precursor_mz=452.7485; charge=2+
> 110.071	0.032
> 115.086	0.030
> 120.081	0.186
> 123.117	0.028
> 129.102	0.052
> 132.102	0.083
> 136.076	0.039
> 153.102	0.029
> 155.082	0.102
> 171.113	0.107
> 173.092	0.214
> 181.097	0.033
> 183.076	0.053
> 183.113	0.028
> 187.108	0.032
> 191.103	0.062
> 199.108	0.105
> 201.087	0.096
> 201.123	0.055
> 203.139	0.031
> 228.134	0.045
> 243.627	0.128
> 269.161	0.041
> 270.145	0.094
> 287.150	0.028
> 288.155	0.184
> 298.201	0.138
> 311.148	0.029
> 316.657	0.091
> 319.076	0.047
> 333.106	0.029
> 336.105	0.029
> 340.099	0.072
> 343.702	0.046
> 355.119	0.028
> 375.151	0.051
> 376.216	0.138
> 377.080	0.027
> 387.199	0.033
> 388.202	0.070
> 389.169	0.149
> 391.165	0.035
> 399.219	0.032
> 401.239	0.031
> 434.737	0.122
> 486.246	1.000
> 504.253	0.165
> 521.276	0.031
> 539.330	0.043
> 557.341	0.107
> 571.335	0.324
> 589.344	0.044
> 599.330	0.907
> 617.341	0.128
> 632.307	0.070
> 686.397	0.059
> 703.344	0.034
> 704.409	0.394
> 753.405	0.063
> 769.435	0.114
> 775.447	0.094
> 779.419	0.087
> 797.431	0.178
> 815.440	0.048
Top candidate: EAFRLPTA
How sure: almost certain, 99%
PTMs: none | Formula: C41H65N11O12 | Error: +1.1 ppm | Protein: PDZ domain-containing protein GIPC1 (GIPC1, O14908) | Organism: Homo sapiens | Measured neutral mass: 903.482 Da | Order not fixed by the main ion series: none
Peaks accounted for:
120.081 → imm(F)
171.113 → int. PT-CO
173.092 → a2
181.097 → int. PT-H2O
183.076 → b2-H2O
191.103 → y2
199.108 → int. PT
201.087 → b2
243.627 → b4-H2O++
270.145 → y3-H2O
288.155 → y3
343.702 → y6-H2O++
399.219 → b7-H2O++
401.239 → y4
486.246 → b4-H2O
504.253 → b4
539.330 → y5-H2O
557.341 → y5
589.344 → a5
599.330 → b5-H2O
617.341 → b5
686.397 → y6-H2O
704.409 → y6
775.447 → y7
797.431 → b7-H2O
815.440 → b7

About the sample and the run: organism=Homo sapiens. Sample details: extract: HLA-I bound peptides (immunoprecipitation). The peptides under study were measured in the absence of a protease digestion step. Mass spectrometer: Orbitrap Fusion Lumos. Fragmentation method: HCD.